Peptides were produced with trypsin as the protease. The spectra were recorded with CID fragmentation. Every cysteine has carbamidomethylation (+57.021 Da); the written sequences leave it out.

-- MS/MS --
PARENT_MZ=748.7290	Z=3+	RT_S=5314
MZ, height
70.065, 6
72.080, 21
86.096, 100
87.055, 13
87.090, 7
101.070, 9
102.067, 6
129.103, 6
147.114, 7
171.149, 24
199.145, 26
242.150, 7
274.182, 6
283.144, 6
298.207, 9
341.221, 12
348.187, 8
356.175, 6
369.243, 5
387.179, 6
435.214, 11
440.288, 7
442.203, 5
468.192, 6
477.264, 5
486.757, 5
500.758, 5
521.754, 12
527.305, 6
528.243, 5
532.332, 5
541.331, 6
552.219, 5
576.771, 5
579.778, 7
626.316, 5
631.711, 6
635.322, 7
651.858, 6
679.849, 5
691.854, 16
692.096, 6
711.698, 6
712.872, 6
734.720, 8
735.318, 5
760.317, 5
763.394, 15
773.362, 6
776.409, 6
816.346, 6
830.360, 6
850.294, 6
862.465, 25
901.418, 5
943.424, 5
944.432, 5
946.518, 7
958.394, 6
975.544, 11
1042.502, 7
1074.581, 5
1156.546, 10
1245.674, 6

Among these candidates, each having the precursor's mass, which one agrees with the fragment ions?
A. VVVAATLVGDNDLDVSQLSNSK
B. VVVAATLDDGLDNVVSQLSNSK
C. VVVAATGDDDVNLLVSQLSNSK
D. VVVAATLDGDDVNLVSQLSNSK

C, which is VVVAATGDDDVNLLVSQLSNSK. The number of matched b and y ions is 10 for A, 10 for B, 14 for C and 11 for D.

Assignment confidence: 0.99
Assigned peaks:
- L/I immonium, 86.10
- b2, 199.15
- y8, 862.47
- a2, 171.15
- V immonium, 72.08
- y7, 763.39
- N immonium, 87.06
- y9, 975.54
- y4, 435.21
- b12, 1156.55
- b3, 298.21
- Q immonium, 101.07
- y3, 348.19
- y1, 147.11
- internal QL, 242.15
- b11, 1042.50
- b5, 440.29
- y1-H2O, 129.10
- b6, 541.33
- b4, 369.24
- b10 M+1, 944.43
- b10, 943.42